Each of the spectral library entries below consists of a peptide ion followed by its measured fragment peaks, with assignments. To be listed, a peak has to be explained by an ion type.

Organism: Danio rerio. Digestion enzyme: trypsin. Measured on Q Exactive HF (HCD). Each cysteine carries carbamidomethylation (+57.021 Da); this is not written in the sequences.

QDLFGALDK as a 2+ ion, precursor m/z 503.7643
494.759 (1000) "prec-H2O^2"
650.354 (587) "y6"
262.140 (557) "y2"
147.113 (290) "y1"
763.436 (272) "y7"
226.083 (232) "b2-H2O"
244.095 (210) "b2"
375.225 (209) "y3"
340.150 (144) "b3-NH3"
357.178 (141) "b3"
614.299 (131) "b6-H2O"
878.458 (129) "y8"
216.099 (127) "a2"
727.383 (115) "b7-H2O"
Confidence: 0.99

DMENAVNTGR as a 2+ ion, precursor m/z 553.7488
219.081 (1000) "a2"
447.231 (904) "y4"
731.378 (817) "y7"
546.296 (625) "y5"
860.416 (568) "y8"
617.338 (352) "y6"
843.405 (272) "y8-NH3"
247.074 (241) "b2"
Confidence: 0.99